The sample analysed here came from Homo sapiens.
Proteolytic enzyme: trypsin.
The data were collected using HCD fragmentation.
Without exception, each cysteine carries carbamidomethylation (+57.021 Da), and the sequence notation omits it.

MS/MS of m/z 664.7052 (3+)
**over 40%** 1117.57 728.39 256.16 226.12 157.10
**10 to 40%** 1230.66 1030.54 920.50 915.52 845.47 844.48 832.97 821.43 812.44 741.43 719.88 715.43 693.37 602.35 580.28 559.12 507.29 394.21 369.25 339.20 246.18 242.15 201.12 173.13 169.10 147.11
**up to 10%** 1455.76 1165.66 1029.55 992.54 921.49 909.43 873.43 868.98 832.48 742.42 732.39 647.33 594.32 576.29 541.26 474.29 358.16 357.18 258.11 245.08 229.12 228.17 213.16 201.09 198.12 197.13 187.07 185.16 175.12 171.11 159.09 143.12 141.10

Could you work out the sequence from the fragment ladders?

The precursor is at m/z 664.7052, its charge is 3+, and its neutral mass is 1991.094 Da.

Beginning at water plus a proton (19.018), read the y ions from the C-terminus:
y1 147.11: +128.09 = K
y2 246.18: +99.07 = V
y4 474.29: +228.11 = a gap that could be D + L/I, or E + V, or M + P
y5 602.35: +128.06 = Q
y6 715.43: +113.08 = L/I
y7 844.48: +129.05 = E
y8 915.52: +71.04 = A
y9 1030.54: +115.02 = D
y10 1117.57: +87.03 = S
y11 1230.66: +113.09 = L/I
y13 1455.76: +225.10 = a gap that could be P + Q
From the end of the y ladder to the whole peptide (MH+): 536.34 = a gap, left open

The b-ion series, read from the N-terminus, with a start of 1.007 (one proton):
b 157.10: +156.09 = a gap that could be R, or G + V
b 256.16: +99.06 = V
b 369.25: +113.09 = L/I

From b 369.25, y 1455.76 and the neutral mass: 168.10 = a gap that could be A + P

Combined: [156.09 Da]VL[168.10 Da][225.10 Da]LSDAELQ[228.11 Da]VK. These steps give only the mass of each gap. Each L may be isoleucine.

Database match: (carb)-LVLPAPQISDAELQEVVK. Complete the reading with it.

Gap 156.09 -> (carb)-L (156.090)
Gap 168.10 -> PA (168.090)
Gap 225.10 -> PQ (225.111)
Gap 228.11 -> EV (228.111)
Calculated mass 1991.094 Da; observed 1991.094 Da.

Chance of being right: 99%
Peaks accounted for: internal PA-CO (141.10); y1+ (147.11); b1+ (157.10); internal PA (169.10); y3++ (173.13); internal VL-CO (185.16); internal DA (187.07); internal PQ-CO (198.12); internal AE (201.09); internal IS (201.12); internal VL (213.16); internal PQ (226.12); a2+ (228.17); internal EV (229.12); internal QI (242.15); y2+ (246.18); b2+ (256.16); internal QE (258.11); internal PQI (339.20); internal QEV (357.18); b3+ (369.25); internal PAPQ (394.21); y4+ (474.29); internal PAPQI (507.29); internal PQISD (541.26); internal PAPQIS (594.32); y5+ (602.35); y6+ (715.43); y13-NH3++ (719.88); y13++ (728.39); y15++ (812.44); y7+ (844.48); y16++ (868.98); y8+ (915.52); y9+ (1030.54); y10+ (1117.57); y11+ (1230.66); y13+ (1455.76)